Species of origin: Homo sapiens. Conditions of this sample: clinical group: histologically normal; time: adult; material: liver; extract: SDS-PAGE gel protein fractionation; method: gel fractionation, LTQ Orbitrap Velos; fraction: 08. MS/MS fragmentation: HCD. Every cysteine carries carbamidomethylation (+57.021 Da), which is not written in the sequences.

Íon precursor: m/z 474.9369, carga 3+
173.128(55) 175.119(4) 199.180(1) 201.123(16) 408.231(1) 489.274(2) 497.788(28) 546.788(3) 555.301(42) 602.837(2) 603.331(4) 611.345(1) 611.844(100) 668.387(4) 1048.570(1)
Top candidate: SLLDGGLRHWLR (prob. 99%)
Modified residues: none; Calculated mass: 1421.7892 Da; Matched intensity: 99%; Cleavages seen: 6 of 11; Species: Homo sapiens; Observed mass: 1421.789 Da
Annotated peaks: y1 (175.119), y4 (611.345), y8++ (497.788), y9++ (555.301), y10++ (611.844), y10+++ (408.231), y11++ (668.387), b2 (201.123), y8-NH3++ (489.274), y9-NH3++ (546.788), y10-H2O++ (602.837), y10-NH3++ (603.331), a2 (173.128)